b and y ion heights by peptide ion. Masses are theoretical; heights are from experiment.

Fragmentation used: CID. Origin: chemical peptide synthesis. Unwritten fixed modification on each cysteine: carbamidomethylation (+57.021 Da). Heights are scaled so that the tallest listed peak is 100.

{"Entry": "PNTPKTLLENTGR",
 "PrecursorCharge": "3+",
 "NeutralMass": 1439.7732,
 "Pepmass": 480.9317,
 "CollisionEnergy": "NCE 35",
 "m_z": [167.098, 175.119, 212.103, 232.140, 288.640, 313.151, 333.188, 345.182, 376.719, 401.725, 410.203, 433.261, 447.231, 452.248, 497.782, 516.296, 538.298, 554.803, 564.822, 576.274, 605.327, 615.346, 639.346, 672.367, 689.358, 752.430, 802.442, 865.514, 903.489],
 "intensity": [2, 2, 23, 5, 2, 23, 9, 7, 5, 5, 11, 11, 43, 9, 5, 9, 7, 5, 61, 45, 5, 100, 2, 73, 20, 7, 2, 2, 5],
 "label": ["y3^2", "y1", "b2", "y2", "y5^2", "b3", "y3", "y6^2", "b7^2", "y7^2", "b4", "b8^2", "y4", "y8^2", "b9^2", "y9^2", "b5", "b10^2", "y10^2", "y5", "b11^2", "y11^2", "b6", "y12^2", "y6", "b7", "y7", "b8", "y8"]}

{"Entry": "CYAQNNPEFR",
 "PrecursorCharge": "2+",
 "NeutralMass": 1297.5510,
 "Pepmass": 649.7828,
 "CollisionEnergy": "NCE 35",
 "m_z": [322.187, 324.101, 395.138, 451.230, 452.717, 488.236, 523.197, 548.283, 569.767, 637.240, 662.326, 751.283, 776.369, 848.336, 904.427, 975.464, 977.378, 1124.447, 1138.528],
 "intensity": [19, 23, 35, 4, 2, 3, 15, 100, 3, 11, 28, 26, 44, 2, 40, 70, 8, 7, 1],
 "label": ["y2", "b2", "b3", "y3", "y7^2", "y8^2", "b4", "y4", "y9^2", "b5", "y5", "b6", "y6", "b7", "y7", "y8", "b8", "b9", "y9"]}

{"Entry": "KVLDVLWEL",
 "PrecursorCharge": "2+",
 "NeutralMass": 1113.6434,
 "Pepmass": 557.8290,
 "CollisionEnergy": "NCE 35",
 "m_z": [228.171, 261.145, 341.255, 427.760, 447.224, 456.282, 492.282, 659.376, 668.434, 774.403, 854.513, 887.487, 983.556],
 "intensity": [4, 29, 20, 32, 51, 20, 90, 9, 66, 17, 100, 5, 54],
 "label": ["b2", "y2", "b3", "b7^2", "y3", "b4", "b8^2", "y5", "b6", "y6", "b7", "y7", "b8"]}

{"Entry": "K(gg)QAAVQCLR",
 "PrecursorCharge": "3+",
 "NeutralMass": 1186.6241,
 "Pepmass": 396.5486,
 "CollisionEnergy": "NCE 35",
 "m_z": [175.119, 186.106, 221.624, 224.620, 257.143, 288.203, 306.677, 338.184, 371.204, 373.703, 409.221, 442.241, 448.234, 450.721, 473.250, 507.263, 513.278, 576.292, 612.346, 675.361, 740.405],
 "intensity": [9, 1, 1, 4, 13, 58, 77, 32, 100, 10, 9, 11, 98, 20, 4, 9, 62, 93, 33, 8, 2],
 "label": ["y1", "b2^2", "b3^2", "y3^2", "b4^2", "y2", "b5^2", "y5^2", "b2", "y6^2", "y7^2", "b3", "y3", "b7^2", "y8^2", "b8^2", "b4", "y4", "b5", "y5", "b6"]}

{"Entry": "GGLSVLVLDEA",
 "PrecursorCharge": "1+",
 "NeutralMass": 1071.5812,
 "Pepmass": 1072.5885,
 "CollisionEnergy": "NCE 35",
 "m_z": [527.319, 546.277, 626.387, 659.361, 739.471, 758.429, 845.461, 854.498, 958.546, 983.541, 1015.567],
 "intensity": [7, 5, 30, 8, 35, 3, 5, 36, 2, 100, 2],
 "label": ["b6", "y5", "b7", "y6", "b8", "y7", "y8", "b9", "y9", "b10", "y10"]}

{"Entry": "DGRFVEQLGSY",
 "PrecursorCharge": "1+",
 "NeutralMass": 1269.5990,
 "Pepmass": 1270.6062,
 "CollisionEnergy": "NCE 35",
 "m_z": [575.294, 704.336, 832.395, 942.457, 945.479, 1002.500, 1089.532, 1098.558, 1155.579],
 "intensity": [2, 9, 3, 1, 2, 2, 10, 5, 100],
 "label": ["b5", "b6", "b7", "y8", "b8", "b9", "b10", "y9", "y10"]}

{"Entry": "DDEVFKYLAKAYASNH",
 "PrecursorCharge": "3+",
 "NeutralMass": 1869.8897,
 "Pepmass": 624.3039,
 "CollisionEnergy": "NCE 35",
 "m_z": [231.061, 270.120, 296.130, 331.648, 357.152, 360.104, 367.671, 395.696, 428.189, 431.214, 449.203, 459.172, 487.756, 505.745, 541.264, 569.288, 591.252, 605.311, 606.241, 633.336, 640.830, 662.289, 706.870, 722.361, 734.336, 756.404, 757.880, 790.384, 801.396, 820.925, 858.417, 861.421, 878.439, 897.399, 974.505, 1010.483, 1081.520, 1137.569, 1209.615, 1280.652],
 "intensity": [12, 3, 2, 4, 9, 41, 2, 18, 21, 13, 2, 26, 10, 13, 26, 30, 70, 52, 63, 7, 27, 77, 100, 11, 7, 46, 1, 12, 3, 27, 56, 10, 11, 8, 2, 16, 28, 3, 4, 1],
 "label": ["b2", "y2", "y5^2", "y6^2", "y3", "b3", "b6^2", "y7^2", "y4", "y8^2", "b7^2", "b4", "y9^2", "b8^2", "b9^2", "y10^2", "y5", "b10^2", "b5", "y11^2", "b11^2", "y6", "y12^2", "b12^2", "b6", "y13^2", "b13^2", "y7", "b14^2", "y14^2", "b15^2", "y8", "y15^2", "b7", "y9", "b8", "b9", "y10", "b10", "b11"]}

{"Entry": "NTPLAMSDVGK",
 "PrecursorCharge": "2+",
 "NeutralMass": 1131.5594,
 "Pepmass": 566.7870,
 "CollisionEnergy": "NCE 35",
 "m_z": [216.098, 459.242, 497.272, 505.262, 509.766, 636.302, 707.339, 820.423, 917.476],
 "intensity": [17, 100, 2, 4, 4, 6, 6, 2, 80],
 "label": ["b2", "y9^2", "b5", "y5", "y10^2", "y6", "y7", "y8", "y9"]}

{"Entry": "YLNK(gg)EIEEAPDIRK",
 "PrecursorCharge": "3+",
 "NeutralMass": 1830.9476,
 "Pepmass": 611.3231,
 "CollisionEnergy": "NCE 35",
 "m_z": [277.155, 303.214, 314.692, 350.211, 391.198, 414.732, 416.298, 438.235, 479.254, 502.756, 531.325, 535.796, 567.277, 600.317, 602.796, 628.378, 633.336, 699.415, 708.836, 721.386, 762.378, 778.407, 828.457, 834.949, 843.428, 875.462, 957.500, 1004.505, 1070.584, 1133.547, 1204.584],
 "intensity": [10, 2, 29, 23, 4, 8, 43, 1, 7, 3, 8, 10, 11, 8, 6, 71, 5, 17, 2, 15, 9, 100, 12, 12, 3, 9, 6, 6, 1, 6, 7],
 "label": ["b2", "y2", "y5^2", "y6^2", "b3", "y7^2", "y3", "b6^2", "y8^2", "b7^2", "y4", "y9^2", "b8^2", "y10^2", "b9^2", "y5", "b4", "y6", "b11^2", "y11^2", "b5", "y12^2", "y7", "y13^2", "b13^2", "b6", "y8", "b7", "y9", "b8", "b9"]}

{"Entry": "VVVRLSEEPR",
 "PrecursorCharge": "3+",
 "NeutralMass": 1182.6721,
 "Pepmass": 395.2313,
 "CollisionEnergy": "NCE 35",
 "m_z": [199.144, 272.172, 443.741, 456.761, 493.275, 542.809],
 "intensity": [8, 3, 2, 1, 100, 9],
 "label": ["b2", "y2", "y7^2", "b8^2", "y8^2", "y9^2"]}

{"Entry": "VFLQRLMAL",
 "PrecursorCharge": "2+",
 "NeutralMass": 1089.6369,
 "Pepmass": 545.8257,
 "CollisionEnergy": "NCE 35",
 "m_z": [203.139, 247.144, 302.186, 334.180, 360.228, 366.215, 379.240, 422.757, 444.760, 447.264, 480.278, 488.287, 496.292, 603.365, 644.388, 731.423, 757.472, 844.507, 888.512, 959.549, 991.576],
 "intensity": [40, 31, 1, 14, 10, 2, 3, 32, 13, 10, 98, 17, 16, 14, 12, 32, 32, 63, 100, 18, 2],
 "label": ["y2", "b2", "y5^2", "y3", "b3", "y6^2", "b6^2", "y7^2", "b7^2", "y4", "b8^2", "b4", "y8^2", "y5", "b5", "y6", "b6", "y7", "b7", "b8", "y8"]}

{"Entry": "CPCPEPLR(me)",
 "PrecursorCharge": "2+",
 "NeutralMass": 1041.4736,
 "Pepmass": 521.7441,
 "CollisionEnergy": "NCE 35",
 "m_z": [189.135, 258.091, 302.219, 313.187, 393.202, 399.271, 418.121, 441.729, 515.174, 528.314, 625.367, 644.217, 741.269, 785.397, 854.354],
 "intensity": [7, 17, 3, 8, 82, 36, 45, 16, 2, 7, 100, 10, 1, 32, 5],
 "label": ["y1", "b2", "y2", "y5^2", "y6^2", "y3", "b3", "y7^2", "b4", "y4", "y5", "b5", "b6", "y6", "b7"]}

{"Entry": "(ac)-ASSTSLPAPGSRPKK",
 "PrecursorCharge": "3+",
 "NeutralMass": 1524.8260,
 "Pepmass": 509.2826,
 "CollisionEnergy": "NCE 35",
 "m_z": [201.087, 288.119, 372.261, 385.238, 389.167, 420.756, 469.283, 476.199, 525.825, 569.341, 589.283, 619.864, 663.380, 672.415, 690.367, 706.896, 769.468],
 "intensity": [4, 2, 4, 4, 4, 2, 76, 4, 35, 100, 2, 68, 36, 1, 2, 29, 2],
 "label": ["b2", "b3", "y3", "y7^2", "b4", "y8^2", "y9^2", "b5", "y10^2", "y11^2", "b6", "y12^2", "y13^2", "y6", "b14^2", "y14^2", "y7"]}

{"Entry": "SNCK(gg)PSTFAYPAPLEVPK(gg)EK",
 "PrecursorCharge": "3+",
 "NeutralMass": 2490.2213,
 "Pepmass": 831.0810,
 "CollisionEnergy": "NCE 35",
 "m_z": [362.113, 518.293, 527.301, 554.248, 562.819, 604.251, 611.346, 615.346, 635.780, 684.306, 692.877, 701.304, 714.414, 719.825, 728.396, 768.351, 788.336, 801.930, 843.457, 889.383, 938.949, 944.496, 956.541, 987.475, 1036.452, 1053.594, 1065.565, 1107.489, 1108.544, 1124.631, 1145.580, 1173.065, 1221.684, 1270.552, 1384.747, 1438.642],
 "intensity": [3, 4, 100, 4, 3, 20, 73, 46, 12, 6, 36, 6, 18, 15, 3, 3, 3, 4, 17, 8, 6, 20, 7, 1, 4, 79, 9, 17, 9, 13, 7, 4, 56, 51, 2, 17],
 "label": ["b3", "y3", "y8^2", "b9^2", "y9^2", "b4", "y10^2", "y4", "b10^2", "b11^2", "y11^2", "b5", "y5", "b12^2", "y12^2", "b13^2", "b6", "y13^2", "y6", "b7", "b16^2", "y16^2", "y7", "b17^2", "b8", "y8", "y17^2", "b9", "b18^2", "y9", "y18^2", "b19^2", "y10", "b10", "y11", "b12"]}